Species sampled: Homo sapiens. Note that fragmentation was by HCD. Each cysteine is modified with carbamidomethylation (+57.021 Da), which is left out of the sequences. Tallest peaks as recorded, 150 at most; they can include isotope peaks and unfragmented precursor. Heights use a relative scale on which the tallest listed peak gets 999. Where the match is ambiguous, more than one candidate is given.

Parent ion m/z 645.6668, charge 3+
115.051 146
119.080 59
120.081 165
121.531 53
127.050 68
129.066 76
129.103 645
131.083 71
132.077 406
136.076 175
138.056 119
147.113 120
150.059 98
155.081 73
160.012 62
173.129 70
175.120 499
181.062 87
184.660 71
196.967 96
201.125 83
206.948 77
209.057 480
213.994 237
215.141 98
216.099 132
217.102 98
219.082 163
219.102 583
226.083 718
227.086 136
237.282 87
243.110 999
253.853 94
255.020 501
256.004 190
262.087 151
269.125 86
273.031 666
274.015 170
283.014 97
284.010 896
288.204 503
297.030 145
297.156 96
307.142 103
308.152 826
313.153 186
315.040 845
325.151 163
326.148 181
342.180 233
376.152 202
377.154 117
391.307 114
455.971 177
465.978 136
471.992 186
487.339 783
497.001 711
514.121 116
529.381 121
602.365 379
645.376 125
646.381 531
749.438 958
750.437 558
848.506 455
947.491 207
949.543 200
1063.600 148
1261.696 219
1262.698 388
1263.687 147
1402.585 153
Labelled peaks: 288.204 y2 +RL, 487.339 y4 +AK, 602.365 y5 +D, 749.438 y6 +F, 848.506 y7 +V, 949.543 y8 +T, 1063.600 y9 +N, 1261.696 y11 +PT, 243.110 b2 +NQ, 342.180 b3 +V, 226.083 b2-NH3, 325.151 b3-NH3, 313.153 NPT internal, 120.081 immonium F, 227.086 b2-NH3 M+1, 750.437 y6 M+1
First choice: NQVAM(ox)NPTNTVFDAKRL
Chance of being right: 99%
Elemental formula: C82H135N25O27S
Theoretical neutral mass: 1933.9680 Da
Precursor mass error: +5.5 ppm
Intensity explained: 33%
Bond coverage: 10 of 16
Source protein: Heat shock cognate 71 kDa protein (HSPA8, P11142)
Protein positions: 57-73
Organism: Homo sapiens
Neutral mass: 1933.979 Da
Stretches of unproven order: N1-Q2, A4-N6, P7-T8, A14-K15, R16-L17